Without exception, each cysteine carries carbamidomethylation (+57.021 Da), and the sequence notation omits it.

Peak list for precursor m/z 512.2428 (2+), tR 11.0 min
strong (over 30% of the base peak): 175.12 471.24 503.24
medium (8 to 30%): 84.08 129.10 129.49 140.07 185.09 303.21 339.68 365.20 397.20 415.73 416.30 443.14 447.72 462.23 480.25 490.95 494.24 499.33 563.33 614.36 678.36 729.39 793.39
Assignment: ETDDM(ox)IKR (0.99)
Monoisotopic mass: 1022.4703 Da | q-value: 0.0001 | Protein match: Rhoptry neck protein 2 (RON2, B6KV60) | Protein positions: 902-909 | Protein's organism: Toxoplasma gondii
Assigned peaks: K-NH3 immonium 84.08, y1 175.12, y2 303.21, y5++ 339.68, y6-CH4SO++ 365.20, y6++ 397.20, y3 416.30, b4-H2O 443.14, y7++ 447.72, precursor-CH4SO++ 480.25, y4-CH4SO 499.33, precursor-H2O++ 503.24, y4 563.33, y5 678.36, y6-CH4SO 729.39, y6 793.39

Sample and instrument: Sample organism: Toxoplasma gondii ME49. Experimental condition: strain: ME49; extract: in-gel tryptic digest. Proteolysis was carried out with trypsin. MS/MS acquired on Orbitrap Eclipse.